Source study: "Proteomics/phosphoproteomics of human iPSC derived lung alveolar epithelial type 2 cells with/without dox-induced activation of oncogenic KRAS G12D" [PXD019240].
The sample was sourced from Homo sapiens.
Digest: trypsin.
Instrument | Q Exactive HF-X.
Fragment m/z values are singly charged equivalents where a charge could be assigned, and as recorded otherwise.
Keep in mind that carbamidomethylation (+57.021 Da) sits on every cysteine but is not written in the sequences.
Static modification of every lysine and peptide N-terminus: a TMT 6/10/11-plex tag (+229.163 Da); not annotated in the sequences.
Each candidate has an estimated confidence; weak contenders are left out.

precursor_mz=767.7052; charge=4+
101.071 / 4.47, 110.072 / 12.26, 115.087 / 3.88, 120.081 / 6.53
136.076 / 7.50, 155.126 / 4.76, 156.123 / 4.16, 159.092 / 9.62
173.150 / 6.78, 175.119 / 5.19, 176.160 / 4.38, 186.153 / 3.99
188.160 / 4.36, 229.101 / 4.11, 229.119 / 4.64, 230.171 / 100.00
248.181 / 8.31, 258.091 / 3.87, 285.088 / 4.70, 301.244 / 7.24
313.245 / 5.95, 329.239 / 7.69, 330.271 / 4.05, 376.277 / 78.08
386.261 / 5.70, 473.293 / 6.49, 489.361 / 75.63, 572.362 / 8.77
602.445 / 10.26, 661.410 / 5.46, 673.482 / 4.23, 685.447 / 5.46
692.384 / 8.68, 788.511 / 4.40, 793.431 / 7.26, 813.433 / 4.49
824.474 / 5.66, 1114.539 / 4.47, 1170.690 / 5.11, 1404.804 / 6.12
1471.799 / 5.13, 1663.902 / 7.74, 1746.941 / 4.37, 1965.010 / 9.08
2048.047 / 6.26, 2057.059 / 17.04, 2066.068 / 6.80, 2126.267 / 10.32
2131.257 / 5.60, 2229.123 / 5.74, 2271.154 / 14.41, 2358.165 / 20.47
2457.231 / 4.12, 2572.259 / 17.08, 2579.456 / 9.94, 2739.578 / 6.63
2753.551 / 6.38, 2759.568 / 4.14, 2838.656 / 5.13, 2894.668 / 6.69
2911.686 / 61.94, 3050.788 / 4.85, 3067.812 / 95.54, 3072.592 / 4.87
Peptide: VGSVLQEGCGKISKLYGDLK (99%)
Formula: C126[13C]16H239N29[15N]4O38S
Monoisotopic mass: 3066.7923 Da
Error: -0.2 ppm
Matched intensity: 55%
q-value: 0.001
Protein match: Succinate dehydrogenase [ubiquinone] flavoprotein subunit, mitochondrial (SDHA, P31040)
Protein positions: 528-547
Observed mass: 3066.792 Da
Order not fixed by the main ion series: Q6-E7, G8-K14, G17-D18
Identified fragments:
101.071 / 4.47 <imm Q>, 110.072 / 12.26 <?>, 115.087 / 3.88 <?>, 120.081 / 6.53 <?>
136.076 / 7.50 <imm Y>, 155.126 / 4.76 <?>, 156.123 / 4.16 <?>, 159.092 / 9.62 <?>
173.150 / 6.78 <?>, 175.119 / 5.19 <?>, 176.160 / 4.38 <?>, 186.153 / 3.99 <?>
188.160 / 4.36 <?>, 229.101 / 4.11 <?>, 229.119 / 4.64 <?>, 230.171 / 100.00 <cleaved tag>
248.181 / 8.31 <?>, 258.091 / 3.87 <?>, 285.088 / 4.70 <?>, 301.244 / 7.24 <a1+>
313.245 / 5.95 <?>, 329.239 / 7.69 <b1+>, 330.271 / 4.05 <?>, 376.277 / 78.08 <y1+>
386.261 / 5.70 <b2+>, 473.293 / 6.49 <b3+>, 489.361 / 75.63 <y2+>, 572.362 / 8.77 <b4+>
602.445 / 10.26 <?>, 661.410 / 5.46 <y4+>, 673.482 / 4.23 <?>, 685.447 / 5.46 <b5+>
692.384 / 8.68 <?>, 788.511 / 4.40 <?>, 793.431 / 7.26 <?>, 813.433 / 4.49 <?>
824.474 / 5.66 <y5+>, 1114.539 / 4.47 <?>, 1170.690 / 5.11 <?>, 1404.804 / 6.12 <?>
1471.799 / 5.13 <?>, 1663.902 / 7.74 <?>, 1746.941 / 4.37 <?>, 1965.010 / 9.08 <?>
2048.047 / 6.26 <?>, 2057.059 / 17.04 <?>, 2066.068 / 6.80 <?>, 2126.267 / 10.32 <y13+>
2131.257 / 5.60 <b14+>, 2229.123 / 5.74 <?>, 2271.154 / 14.41 <?>, 2358.165 / 20.47 <?>
2457.231 / 4.12 <?>, 2572.259 / 17.08 <?>, 2579.456 / 9.94 <b18+>, 2739.578 / 6.63 <y19+>
2753.551 / 6.38 <?>, 2759.568 / 4.14 <?>, 2838.656 / 5.13 <?>, 2894.668 / 6.69 <?>
2911.686 / 61.94 <?>, 3050.788 / 4.85 <?>, 3067.812 / 95.54 <prec+>, 3072.592 / 4.87 <?>